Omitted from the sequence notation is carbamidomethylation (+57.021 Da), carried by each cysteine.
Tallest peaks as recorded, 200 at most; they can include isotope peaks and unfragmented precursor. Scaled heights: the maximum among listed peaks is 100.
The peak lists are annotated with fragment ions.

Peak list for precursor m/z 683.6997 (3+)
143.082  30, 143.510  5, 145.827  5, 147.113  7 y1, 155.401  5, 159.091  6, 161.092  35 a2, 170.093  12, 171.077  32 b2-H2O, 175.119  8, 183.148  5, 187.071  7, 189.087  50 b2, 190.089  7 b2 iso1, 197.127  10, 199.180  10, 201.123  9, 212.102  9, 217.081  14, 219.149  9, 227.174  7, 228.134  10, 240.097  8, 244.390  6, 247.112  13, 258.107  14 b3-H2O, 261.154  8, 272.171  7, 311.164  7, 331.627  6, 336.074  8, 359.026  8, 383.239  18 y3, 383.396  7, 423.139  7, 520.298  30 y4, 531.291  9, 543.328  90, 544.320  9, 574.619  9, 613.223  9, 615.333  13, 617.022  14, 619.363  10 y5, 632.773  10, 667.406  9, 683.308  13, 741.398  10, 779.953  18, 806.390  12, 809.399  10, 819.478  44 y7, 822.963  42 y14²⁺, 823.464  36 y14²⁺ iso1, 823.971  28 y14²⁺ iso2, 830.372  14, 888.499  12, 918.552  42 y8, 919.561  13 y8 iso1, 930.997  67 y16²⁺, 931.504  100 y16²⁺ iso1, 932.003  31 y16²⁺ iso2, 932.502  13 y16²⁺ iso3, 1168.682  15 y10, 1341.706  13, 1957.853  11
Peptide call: STSESFIQ(deam)HIVSLVHHVK (0.99)
Modified residues: deamidation on Q8
Chemical formula: C92H145N25O28
Monoisotopic mass: 2048.0691 Da
Mass error: +4.0 ppm
Intensity explained: 54%
Protein match: Bcl-2-associated transcription factor 1 (BCLAF1, Q9NYF8)
Organism: Homo sapiens
Observed mass: 2048.077 Da
Residues whose order the peaks leave open: S1-T2, S3-E4, S5-Q8, H9-I10, S12-L13, H16-V17

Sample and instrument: Source organism: Homo sapiens. Sample conditions: method: label-free. Enzyme: trypsin. Fragmentation by HCD.